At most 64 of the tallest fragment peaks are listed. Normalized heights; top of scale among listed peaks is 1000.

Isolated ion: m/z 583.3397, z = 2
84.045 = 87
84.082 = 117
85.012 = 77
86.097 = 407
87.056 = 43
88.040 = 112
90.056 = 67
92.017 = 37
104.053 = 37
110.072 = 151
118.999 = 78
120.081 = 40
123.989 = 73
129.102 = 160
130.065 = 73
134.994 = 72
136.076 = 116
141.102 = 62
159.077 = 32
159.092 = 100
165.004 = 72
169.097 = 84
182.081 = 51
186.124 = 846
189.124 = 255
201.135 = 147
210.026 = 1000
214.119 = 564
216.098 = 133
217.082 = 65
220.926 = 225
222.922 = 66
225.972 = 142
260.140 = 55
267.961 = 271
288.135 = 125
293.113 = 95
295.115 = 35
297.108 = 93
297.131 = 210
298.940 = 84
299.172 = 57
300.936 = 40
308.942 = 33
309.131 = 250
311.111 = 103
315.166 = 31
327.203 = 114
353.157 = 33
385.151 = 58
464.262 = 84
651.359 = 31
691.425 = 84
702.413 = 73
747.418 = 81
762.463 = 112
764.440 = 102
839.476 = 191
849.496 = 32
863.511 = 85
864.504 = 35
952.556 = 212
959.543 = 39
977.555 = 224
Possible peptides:
1. NVLHKVASQVA [99%]
Mass error: +2.9 ppm | Explained intensity: 46% | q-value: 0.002 | Protein's organism: Tenebrio molitor | Stretches of unproven order: N1-V2, K5-V6
What each peak is:
Q-NH3 immonium: 84.05
K-NH3 immonium: 84.08
L/I immonium: 86.10
a(1)+: 87.06
y(1)+: 90.06
H immonium: 110.07
int AS: 159.08
a(2)+: 186.12
y(2)+: 189.12
b(2)+: 214.12
int SQ: 216.10
y(3)-H2O+: 299.17
int SQV: 315.17
b(3)+: 327.20
b(4)+: 464.26
b(6)+: 691.43
y(7)+: 702.41
b(7)+: 762.46
y(8)+: 839.48
b(8)+: 849.50
y(9)+: 952.56
b(9)-H2O+: 959.54
b(9)+: 977.56

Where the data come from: This sample is of Tenebrio molitor origin. The analysis was done without digesting the sample with a protease. What were the spectra measured on? Q Exactive.